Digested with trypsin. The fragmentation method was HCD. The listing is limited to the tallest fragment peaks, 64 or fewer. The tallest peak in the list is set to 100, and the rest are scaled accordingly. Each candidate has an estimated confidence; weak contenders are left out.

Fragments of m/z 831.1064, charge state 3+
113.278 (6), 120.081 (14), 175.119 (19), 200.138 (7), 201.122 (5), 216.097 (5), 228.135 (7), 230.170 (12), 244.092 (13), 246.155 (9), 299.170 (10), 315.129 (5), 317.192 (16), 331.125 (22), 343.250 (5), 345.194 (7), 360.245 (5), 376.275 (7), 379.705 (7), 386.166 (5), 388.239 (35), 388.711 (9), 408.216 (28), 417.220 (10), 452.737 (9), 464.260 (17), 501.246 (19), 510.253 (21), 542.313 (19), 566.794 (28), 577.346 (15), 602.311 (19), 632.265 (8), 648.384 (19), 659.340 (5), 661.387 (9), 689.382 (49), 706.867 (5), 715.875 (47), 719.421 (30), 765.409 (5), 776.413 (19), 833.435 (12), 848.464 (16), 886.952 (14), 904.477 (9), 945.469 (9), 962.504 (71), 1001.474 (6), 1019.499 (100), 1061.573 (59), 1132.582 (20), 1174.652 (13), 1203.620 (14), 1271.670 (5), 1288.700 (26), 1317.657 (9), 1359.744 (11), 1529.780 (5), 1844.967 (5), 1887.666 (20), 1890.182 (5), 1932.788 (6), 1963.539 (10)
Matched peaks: 175.119 is y1 +R, 246.155 is y2 +A, 317.192 is y3 +A, 464.260 is y4 +F, 577.346 is y5 +L, 648.384 is y6 +A, 719.421 is y7 +A, 848.464 is y8 +E, 962.504 is y9 +N, 1061.573 is y10 +V, 1174.652 is y11 +L, 1288.700 is y12 +N, 1359.744 is y13 +A, 388.239 is b2 +(+229.16)-GT, 542.313 is b4 +PG, 689.382 is b5 +F, 776.413 is b6 +S, 833.435 is b7 +G, 904.477 is b8 +A, 1019.499 is b9 +D, 1132.582 is b10 +L, 1203.620 is b11 +A, 1317.657 is b12 +N, 945.469 is y9-NH3, 1271.670 is y12-NH3, 360.245 is a2, 661.387 is a5, 200.138 is internal NL-CO, 216.097 is internal SGA, 228.135 is internal NL, 244.092 is internal NE, 299.170 is internal LAN, 315.129 is internal NEA, 331.125 is internal SGAD, 386.166 is internal NEAA, 120.081 is Imm-F, 230.170 is cleaved tag
First choice: (+229.16)-GTPGFSGADLANLVNEAALFAAR, 0.90
Modifications: a TMT 6/10/11-plex tag on the N-terminus; Chemical formula: C108[13C]4H176N29[15N]O34; Precursor mass error: -3.9 ppm; Cleavages seen: 20 of 22; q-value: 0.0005; Residues whose order the peaks leave open: G1-T2, P3-G4